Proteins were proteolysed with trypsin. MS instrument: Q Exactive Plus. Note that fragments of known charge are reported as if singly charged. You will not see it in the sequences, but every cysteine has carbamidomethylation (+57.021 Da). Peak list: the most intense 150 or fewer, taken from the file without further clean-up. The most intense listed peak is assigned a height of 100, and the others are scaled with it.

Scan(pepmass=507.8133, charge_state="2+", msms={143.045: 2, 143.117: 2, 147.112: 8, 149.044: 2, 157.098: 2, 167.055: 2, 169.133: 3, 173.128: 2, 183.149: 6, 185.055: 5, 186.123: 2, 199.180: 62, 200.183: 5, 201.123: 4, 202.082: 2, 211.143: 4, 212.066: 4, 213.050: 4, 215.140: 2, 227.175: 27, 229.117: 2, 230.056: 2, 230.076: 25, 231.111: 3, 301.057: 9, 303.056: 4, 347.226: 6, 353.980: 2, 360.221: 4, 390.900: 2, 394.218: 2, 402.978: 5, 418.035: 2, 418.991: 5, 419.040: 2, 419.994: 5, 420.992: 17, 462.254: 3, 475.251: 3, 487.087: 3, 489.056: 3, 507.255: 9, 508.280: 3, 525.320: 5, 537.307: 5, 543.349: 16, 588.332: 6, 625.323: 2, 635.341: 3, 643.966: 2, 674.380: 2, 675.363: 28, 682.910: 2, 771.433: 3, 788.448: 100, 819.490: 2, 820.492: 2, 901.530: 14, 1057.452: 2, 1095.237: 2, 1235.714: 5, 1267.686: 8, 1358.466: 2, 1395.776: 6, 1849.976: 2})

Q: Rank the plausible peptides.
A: IILSIDNVK (confidence 0.99)

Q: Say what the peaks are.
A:
147.112	y1
173.128	internal LS-CO
199.180	a2
200.183	a2 M+1
201.123	internal LS
202.082	internal DN-CO
227.175	b2
229.117	internal ID
230.076	internal DN
360.221	y3
475.251	y4
588.332	y5
675.363	y6
788.448	y7
901.530	y8

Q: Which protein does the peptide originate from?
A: Do/DeqQ family serine protease (SAMN05444388_102658, A0A1M5JSQ4), residues 422 to 430; it is shared, with other genes numbering 1.